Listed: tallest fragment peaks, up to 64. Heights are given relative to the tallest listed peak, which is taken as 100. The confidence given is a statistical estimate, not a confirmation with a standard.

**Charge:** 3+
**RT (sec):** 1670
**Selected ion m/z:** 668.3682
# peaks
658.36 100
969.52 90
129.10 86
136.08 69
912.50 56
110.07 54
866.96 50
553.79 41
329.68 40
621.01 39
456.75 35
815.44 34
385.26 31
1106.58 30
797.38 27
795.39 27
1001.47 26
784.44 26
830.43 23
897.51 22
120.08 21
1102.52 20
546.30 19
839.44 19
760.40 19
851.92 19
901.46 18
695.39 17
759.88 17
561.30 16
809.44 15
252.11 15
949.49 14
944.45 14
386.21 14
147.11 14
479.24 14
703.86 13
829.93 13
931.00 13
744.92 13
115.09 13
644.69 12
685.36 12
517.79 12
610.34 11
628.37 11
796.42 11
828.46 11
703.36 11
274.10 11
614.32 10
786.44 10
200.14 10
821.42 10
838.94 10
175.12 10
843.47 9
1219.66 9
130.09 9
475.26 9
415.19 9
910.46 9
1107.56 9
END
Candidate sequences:
* AAKDEVAVLHGPPAFDIPR: 99%
Modified residues: none
Precursor error: +9.6 ppm
Cleavages seen: 13 of 18
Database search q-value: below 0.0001
Protein: Probable cytosol aminopeptidase (pepA, Q72F03)
Stretches of unproven order: A7-V8, P13-D16, I17-P18
Fragment annotation: y9 = 969.52, y8 = 912.50, imm. H = 110.07, y16 2+ = 866.96, y10 2+ = 553.79, y17 3+ = 621.01, y8 2+ = 456.75, y7 = 815.44, y3 = 385.26, y10 = 1106.58, b9 = 897.51, imm. F = 120.08, b11 2+ = 546.30, y13 2+ = 695.39, y15 2+ = 809.44, b4 = 386.21, y17 2+ = 931.00, y14 2+ = 744.92, a2 = 115.09, y18 3+ = 644.69, b10 2+ = 517.79, y11 2+ = 610.34, b6 = 614.32, internal AK = 200.14, y1 = 175.12, y11 = 1219.66, internal DEVA = 415.19
Probably mixed in: FSTGFESYVGSR (2+), giving y7 = 797.38, y8 = 944.45, y9 = 1001.47, y10 = 1102.52

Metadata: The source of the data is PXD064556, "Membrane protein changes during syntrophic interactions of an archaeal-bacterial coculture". The study covers Nitratidesulfovibrio vulgaris str. Hildenborough and Methanococcus maripaludis S2. Conditions of this sample: material: whole cells; medium: CCMA medium, anaerobic, 37 °C; time: stationary phase. The proteins had been digested by trypsin. Acquired on Orbitrap Exploris 480 with HCD.